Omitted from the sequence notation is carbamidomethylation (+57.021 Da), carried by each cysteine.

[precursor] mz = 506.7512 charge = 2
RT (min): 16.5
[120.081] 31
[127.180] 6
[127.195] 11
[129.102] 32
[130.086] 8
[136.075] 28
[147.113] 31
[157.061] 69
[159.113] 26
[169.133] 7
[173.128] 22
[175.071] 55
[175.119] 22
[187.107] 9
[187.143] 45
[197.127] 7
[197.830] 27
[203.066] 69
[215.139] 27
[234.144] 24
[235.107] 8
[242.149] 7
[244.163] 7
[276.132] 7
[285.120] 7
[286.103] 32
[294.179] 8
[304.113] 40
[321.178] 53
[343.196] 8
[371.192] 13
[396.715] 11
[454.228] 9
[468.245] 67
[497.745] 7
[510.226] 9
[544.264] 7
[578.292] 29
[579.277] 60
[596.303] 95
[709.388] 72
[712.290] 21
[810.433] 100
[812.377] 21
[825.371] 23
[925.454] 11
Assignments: 147.113 -> y1; 234.144 -> y2; 321.178 -> y3; 468.245 -> y4; 596.303 -> y5; 709.388 -> y6; 810.433 -> y7; 925.454 -> y8; 203.066 -> b2; 304.113 -> b3; 129.102 -> y1-18; 130.086 -> y1-17; 578.292 -> y5-18; 579.277 -> y5-17; 396.715 -> y7-18^2+; 454.228 -> y8-18^2+; 286.103 -> b3-18; 175.071 -> a2; 497.745 -> p-18^2+; 187.143 -> int(TL-28); 197.127 -> int(TL-18); 215.139 -> int(TL); 235.107 -> int(FS); 242.149 -> int(LQ); 276.132 -> int(QF); 343.196 -> int(TLQ); 120.081 -> Imm-F
Top candidate: SN[+0.9840]TLQFSSK
Reliability: 0.98
Chemical formula: C43H69N11O17; Error: +0.5 ppm; Matched intensity: 74%; Bonds covered: 8 of 8; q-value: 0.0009; Source protein: Prostaglandin E synthase 3 (PTGES3, A0A2B4RQB2); Residues: 38-46; Species: Stylophora pistillata; Stretches of unproven order: none

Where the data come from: Enzymatic digestion was performed using trypsin. Tandem mass spectra were obtained by HCD.